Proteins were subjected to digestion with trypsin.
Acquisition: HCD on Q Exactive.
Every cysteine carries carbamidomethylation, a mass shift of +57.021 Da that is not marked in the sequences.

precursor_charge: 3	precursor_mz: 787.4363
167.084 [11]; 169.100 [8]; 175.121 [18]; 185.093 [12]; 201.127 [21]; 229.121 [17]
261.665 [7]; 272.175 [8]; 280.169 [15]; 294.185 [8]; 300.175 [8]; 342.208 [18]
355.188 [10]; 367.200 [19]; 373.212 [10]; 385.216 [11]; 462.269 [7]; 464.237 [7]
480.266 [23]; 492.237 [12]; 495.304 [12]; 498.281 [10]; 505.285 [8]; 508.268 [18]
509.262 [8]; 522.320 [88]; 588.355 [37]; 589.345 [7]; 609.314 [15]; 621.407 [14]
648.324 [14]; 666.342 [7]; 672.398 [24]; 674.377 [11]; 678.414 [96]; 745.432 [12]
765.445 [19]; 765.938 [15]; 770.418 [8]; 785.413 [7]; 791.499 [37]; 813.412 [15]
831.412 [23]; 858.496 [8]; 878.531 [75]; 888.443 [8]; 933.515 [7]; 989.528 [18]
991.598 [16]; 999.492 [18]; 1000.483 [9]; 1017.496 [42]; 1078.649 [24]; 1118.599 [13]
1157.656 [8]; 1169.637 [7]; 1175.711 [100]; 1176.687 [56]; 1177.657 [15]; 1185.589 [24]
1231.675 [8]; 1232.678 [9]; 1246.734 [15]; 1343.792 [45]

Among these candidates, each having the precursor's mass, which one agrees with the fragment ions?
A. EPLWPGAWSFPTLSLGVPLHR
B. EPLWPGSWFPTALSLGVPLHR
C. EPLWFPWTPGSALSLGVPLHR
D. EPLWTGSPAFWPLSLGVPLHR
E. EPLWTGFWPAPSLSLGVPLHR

Option E. Totals of matched b and y ions: 7 for A, 7 for B, 7 for C, 7 for D and 16 for E.

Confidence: almost certain, 99%
Fragment annotation: int PS-H2O (167.084); int PA (169.100); y1 (175.121); int PS (185.093); int SL (201.127); y4 2+ (261.665); int LW (300.175); int PSLS (385.216); b4-H2O (508.268); y4 (522.320); y11 2+ (588.355); b5-H2O (609.314); y13 2+ (672.398); y6 (678.414); y14 2+ (765.445); y7 (791.499); b7-H2O (813.412); b7 (831.412); y8 (878.531); b8-H2O (999.492); b8 (1017.496); y10 (1078.649); y11 (1175.711); b10 (1185.589); y12 (1246.734); y13 (1343.792)